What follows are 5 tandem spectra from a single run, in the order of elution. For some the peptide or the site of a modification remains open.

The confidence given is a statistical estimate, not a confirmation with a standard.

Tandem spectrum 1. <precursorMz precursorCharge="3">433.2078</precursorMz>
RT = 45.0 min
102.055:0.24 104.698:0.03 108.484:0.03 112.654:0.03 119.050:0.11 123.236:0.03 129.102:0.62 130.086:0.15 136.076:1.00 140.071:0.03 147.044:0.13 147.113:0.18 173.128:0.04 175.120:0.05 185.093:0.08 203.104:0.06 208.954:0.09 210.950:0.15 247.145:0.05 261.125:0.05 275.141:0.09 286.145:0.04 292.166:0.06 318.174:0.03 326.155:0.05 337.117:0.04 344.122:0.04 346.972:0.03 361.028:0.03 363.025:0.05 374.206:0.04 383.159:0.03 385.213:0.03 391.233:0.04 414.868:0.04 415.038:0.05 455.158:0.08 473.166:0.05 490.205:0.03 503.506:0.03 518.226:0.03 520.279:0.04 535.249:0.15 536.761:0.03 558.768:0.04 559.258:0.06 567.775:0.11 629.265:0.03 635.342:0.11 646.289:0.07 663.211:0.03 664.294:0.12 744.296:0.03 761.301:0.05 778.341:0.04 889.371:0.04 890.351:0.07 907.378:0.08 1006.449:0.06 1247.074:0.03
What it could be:
- YKVENED(-h2o)QYK, probability 0.85
- something unlisted, probability 0.15
Elemental formula: C58H84N14O20; Bond coverage: 7 of 9; Protein: Cytochrome c oxidase subunit 6, mitochondrial (COX6, P00427); Residues: 113-122; Protein's organism: Saccharomyces cerevisiae; Measured neutral mass: 1296.602 Da; Order taken from the database: D7-Y9
Labelled peaks: 102.06 immonium E, 129.10 y1-18, 130.09 y1-17, 136.08 immonium Y, 147.11 y1, 275.14 b2-17, 292.17 b2, 374.21 b3-17, 391.23 b3, 518.23 y4-17, 520.28 b4, 535.25 y4, 558.77 y9-18^2, 559.26 y9-17^2, 567.78 y9^2, 646.29 y5-18, 664.29 y5, 761.30 y6-17, 778.34 y6, 889.37 y7-18, 890.35 y7-17, 907.38 y7, 1006.45 y8

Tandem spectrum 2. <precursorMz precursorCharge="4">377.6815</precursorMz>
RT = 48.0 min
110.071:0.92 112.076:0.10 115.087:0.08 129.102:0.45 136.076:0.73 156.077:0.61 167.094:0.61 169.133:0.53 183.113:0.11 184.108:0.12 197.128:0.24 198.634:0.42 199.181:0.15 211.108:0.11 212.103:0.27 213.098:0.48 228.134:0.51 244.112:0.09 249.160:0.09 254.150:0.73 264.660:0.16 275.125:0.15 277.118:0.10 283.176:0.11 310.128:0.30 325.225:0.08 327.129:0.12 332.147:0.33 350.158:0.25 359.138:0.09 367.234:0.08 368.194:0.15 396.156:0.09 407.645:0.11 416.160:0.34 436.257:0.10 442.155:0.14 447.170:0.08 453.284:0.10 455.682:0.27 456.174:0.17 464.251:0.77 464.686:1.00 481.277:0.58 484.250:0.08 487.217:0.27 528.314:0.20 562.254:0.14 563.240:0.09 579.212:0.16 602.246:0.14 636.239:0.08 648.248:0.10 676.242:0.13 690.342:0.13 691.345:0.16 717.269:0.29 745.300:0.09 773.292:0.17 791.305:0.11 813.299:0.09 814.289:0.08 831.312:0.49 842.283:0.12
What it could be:
- LNPVGVPNDDHHH(cam), probability 0.35
- LNPVGVPNDDHH(cam)H, probability 0.35
- something unlisted, probability 0.30
Measured neutral mass: 1506.697 Da
Labelled peaks (top candidate): 110.07 immonium H, 169.13 int PV-28, 184.11 int NP-28, 197.13 int PV, 211.11 b2-17, 212.10 int NP, 213.10 y1, 228.13 b2, 244.11 y3^2, 254.15 int PVG, 275.13 int HH, 310.13 y7^3, 327.13 int PND, 332.15 y2-18, 350.16 y2, 359.14 y5^2, 368.19 int NPVG, 407.65 y6-17^2, 416.16 y6^2, 442.16 int PNDD, 453.28 a5, 455.68 y7-18^2, 456.17 y7-17^2, 464.25 b5-17, 464.69 y7^2, 481.28 b5, 487.22 y3, 579.21 int PNDDH, 602.25 y4, 717.27 y5, 813.30 y6-18, 814.29 y6-17, 831.31 y6

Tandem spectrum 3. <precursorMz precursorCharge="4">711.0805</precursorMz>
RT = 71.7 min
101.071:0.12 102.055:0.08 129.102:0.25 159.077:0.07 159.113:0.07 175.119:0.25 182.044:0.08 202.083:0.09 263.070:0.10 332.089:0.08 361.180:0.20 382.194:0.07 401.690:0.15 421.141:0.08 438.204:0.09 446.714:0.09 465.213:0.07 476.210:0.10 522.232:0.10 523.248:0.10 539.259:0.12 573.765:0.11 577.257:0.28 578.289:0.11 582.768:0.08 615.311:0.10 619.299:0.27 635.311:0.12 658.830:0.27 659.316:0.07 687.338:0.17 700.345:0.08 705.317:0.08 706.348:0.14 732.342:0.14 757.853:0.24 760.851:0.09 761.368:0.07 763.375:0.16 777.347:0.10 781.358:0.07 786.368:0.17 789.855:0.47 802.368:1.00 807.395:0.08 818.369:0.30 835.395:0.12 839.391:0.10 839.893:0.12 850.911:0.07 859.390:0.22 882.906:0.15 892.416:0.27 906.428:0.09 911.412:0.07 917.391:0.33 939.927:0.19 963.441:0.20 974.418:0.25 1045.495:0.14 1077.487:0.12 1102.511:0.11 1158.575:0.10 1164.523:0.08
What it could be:
- (cam)-TPHEIQEANSVDM(ox)SALKDPQTDADR, probability 0.45
- TPH(cam)EIQEANSVDM(ox)SALKDPQTDADR, probability 0.20
- TPHE(cam)IQEANSVDM(ox)SALKDPQTDADR, probability 0.05
- something unlisted, probability 0.30
Measured neutral mass: 2840.293 Da
Labelled peaks (top candidate): 101.07 immonium Q, 102.06 immonium E, 159.08 b1, 175.12 y1, 202.08 int NS, 263.07 int DM(ox), 361.18 y3, 382.19 b6^2, 401.69 y7^2, 421.14 int DM(ox)SA, 438.20 b7-17^2, 446.71 b7^2, 476.21 y4, 522.23 b4, 523.25 y9^2, 539.26 b9^2, 573.77 b10-18^2, 577.26 y5, 582.77 b10^2, 615.31 y11^2, 635.31 b5, 658.83 y12^2, 700.35 y13-64^2, 705.32 y6, 732.34 y13^2, 757.85 y14-64^2, 763.38 b6, 789.86 y14^2, 802.37 y7, 807.40 y15-64^2, 839.39 y15^2, 839.89 y15^2 isotope, 850.91 y16-64^2, 882.91 y16^2, 892.42 b7, 917.39 y8, 939.93 y17^2, 963.44 b8, 1045.50 y9, 1077.49 b9, 1158.58 y10, 1164.52 b10

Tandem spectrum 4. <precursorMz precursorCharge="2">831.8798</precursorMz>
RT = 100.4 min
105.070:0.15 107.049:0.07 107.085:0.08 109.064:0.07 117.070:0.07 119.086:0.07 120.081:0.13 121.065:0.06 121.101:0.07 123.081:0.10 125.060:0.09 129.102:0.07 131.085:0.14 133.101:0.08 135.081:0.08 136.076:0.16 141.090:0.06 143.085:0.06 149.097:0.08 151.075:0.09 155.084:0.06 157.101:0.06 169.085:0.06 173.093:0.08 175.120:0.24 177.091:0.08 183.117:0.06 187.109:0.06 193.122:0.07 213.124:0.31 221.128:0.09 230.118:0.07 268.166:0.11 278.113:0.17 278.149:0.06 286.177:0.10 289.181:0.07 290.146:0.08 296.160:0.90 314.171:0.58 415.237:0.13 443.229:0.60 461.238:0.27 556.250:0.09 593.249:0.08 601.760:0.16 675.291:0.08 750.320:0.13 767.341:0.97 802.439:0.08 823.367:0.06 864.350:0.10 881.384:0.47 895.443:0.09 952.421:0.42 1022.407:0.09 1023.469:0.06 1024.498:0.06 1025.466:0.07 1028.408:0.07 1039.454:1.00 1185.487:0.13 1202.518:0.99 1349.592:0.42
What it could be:
- (fo)-LATFYSANPNHEDR, probability 0.90
Elemental formula: C72H103N21O25; Bond coverage: 10 of 13; Protein: Small ribosomal subunit protein uS9m (MRPS9, P38120); Residues: 41-54; Protein's organism: Saccharomyces cerevisiae; Measured neutral mass: 1661.745 Da; Order taken from the database: L1-A2, P9-N10, H11-E12
Labelled peaks: 120.08 immonium F, 136.08 immonium Y, 173.09 int AT, 175.12 y1, 213.12 b2, 286.18 a3, 290.15 y2, 296.16 b3-18, 314.17 b3, 443.23 b4-18, 461.24 b4, 556.25 y4, 593.25 y10-17^2, 601.76 y10^2, 675.29 y11^2, 750.32 y6-17, 767.34 y6, 823.37 precursor-17^2, 864.35 y7-17, 881.38 y7, 952.42 y8, 1039.45 y9, 1185.49 y10-17, 1202.52 y10, 1349.59 y11

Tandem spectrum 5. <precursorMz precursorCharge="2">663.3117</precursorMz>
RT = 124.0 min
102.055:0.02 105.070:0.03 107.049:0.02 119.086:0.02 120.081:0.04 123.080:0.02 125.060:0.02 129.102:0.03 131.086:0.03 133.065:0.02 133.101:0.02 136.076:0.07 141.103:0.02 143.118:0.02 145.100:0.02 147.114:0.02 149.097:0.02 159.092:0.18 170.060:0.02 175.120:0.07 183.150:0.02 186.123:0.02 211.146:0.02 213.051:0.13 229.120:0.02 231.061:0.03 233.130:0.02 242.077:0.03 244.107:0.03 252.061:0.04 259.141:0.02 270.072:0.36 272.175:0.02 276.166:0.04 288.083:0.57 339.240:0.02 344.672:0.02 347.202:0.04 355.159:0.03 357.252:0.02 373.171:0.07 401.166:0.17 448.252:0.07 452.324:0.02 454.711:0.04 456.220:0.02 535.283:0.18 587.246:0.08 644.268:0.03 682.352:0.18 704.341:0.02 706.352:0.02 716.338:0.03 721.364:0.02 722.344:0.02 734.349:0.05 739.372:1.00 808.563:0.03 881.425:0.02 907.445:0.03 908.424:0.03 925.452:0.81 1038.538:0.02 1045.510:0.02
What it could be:
- (fo)-DSGLWGFSTATR, probability 0.90
Elemental formula: C58H84N16O20; Bond coverage: 10 of 11; Protein: Cytochrome b-c1 complex subunit 1, mitochondrial (COR1, P07256); Residues: 324-335; Protein's organism: Saccharomyces cerevisiae; Measured neutral mass: 1324.609 Da; Order taken from the database: D1-S2
Labelled peaks: 120.08 immonium F, 159.09 immonium W, 175.12 y1, 213.05 b2-18, 231.06 b2, 244.11 int WG, 259.14 y2-17, 270.07 b3-18, 276.17 y2, 288.08 b3, 347.20 y3, 373.17 a4, 401.17 b4, 448.25 y4, 535.28 y5, 587.25 b5, 644.27 b6, 682.35 y6, 721.36 y7-18, 722.34 y7-17, 739.37 y7, 907.45 y8-18, 908.42 y8-17, 925.45 y8, 1038.54 y9

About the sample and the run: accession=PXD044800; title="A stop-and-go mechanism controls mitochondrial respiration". The sample analysed here came from Saccharomyces cerevisiae. Sample details: material: mitochondria. Protease for the digest: trypsin. Source instrument: Orbitrap Exploris 480.